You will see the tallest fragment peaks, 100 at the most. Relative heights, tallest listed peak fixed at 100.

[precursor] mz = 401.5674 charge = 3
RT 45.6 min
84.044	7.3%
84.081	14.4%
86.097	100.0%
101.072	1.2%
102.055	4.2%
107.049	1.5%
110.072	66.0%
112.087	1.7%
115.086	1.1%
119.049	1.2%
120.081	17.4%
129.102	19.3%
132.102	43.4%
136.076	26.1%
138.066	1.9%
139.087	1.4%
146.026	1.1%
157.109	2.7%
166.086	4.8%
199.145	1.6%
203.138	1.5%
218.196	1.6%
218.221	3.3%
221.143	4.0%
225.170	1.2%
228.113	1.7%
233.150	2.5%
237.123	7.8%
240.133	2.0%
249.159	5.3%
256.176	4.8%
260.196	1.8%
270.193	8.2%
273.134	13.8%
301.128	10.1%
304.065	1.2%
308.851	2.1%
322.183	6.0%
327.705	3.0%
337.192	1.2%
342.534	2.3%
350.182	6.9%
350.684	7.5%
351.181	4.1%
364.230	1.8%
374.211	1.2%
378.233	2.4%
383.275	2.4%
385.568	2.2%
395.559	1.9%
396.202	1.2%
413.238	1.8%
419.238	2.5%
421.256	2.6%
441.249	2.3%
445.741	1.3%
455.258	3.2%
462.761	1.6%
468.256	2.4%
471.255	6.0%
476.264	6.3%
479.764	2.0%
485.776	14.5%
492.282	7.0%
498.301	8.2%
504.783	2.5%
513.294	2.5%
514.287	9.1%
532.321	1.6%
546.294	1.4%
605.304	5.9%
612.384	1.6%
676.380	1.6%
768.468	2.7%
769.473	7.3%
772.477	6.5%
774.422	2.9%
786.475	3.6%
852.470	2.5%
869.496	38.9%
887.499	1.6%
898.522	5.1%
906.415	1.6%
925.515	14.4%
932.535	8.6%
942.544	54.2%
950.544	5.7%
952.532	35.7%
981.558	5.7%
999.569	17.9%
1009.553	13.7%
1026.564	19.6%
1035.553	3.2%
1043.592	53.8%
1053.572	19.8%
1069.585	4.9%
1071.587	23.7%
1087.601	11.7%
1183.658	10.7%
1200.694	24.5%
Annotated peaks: y1 +L = 132.10, y2 +T = 233.15, b2 +RI = 270.19, b3 +I = 383.28, b4 +D = 498.30, b5^2 +R = 327.71, b6^2 +T = 378.23, b7 +N = 869.50, b8^2 +T = 485.78, b9 +T = 1071.59, b7-NH3 = 852.47, b8-H2O = 952.53, b9-H2O = 1053.57, a9 = 1043.59, prec-H2O^3 = 395.56, imm. L/I = 86.10, imm. R-NH3 = 112.09
Plausible peptides:
1. RIIDRTNTTL, confident
Mods: none
Formula: C50H91N17O17
Cleavages seen: 8 of 9
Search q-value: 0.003
Measured neutral mass: 1201.680 Da
Order not shown by the fragments: R1-I2

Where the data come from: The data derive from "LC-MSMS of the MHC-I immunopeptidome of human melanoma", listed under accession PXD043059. This sample is of Homo sapiens origin. Sample conditions: extract: MHC class I immunoprecipitated peptides. Take into account that no protease digestion was applied to these peptides. The instrument used was orbitrap.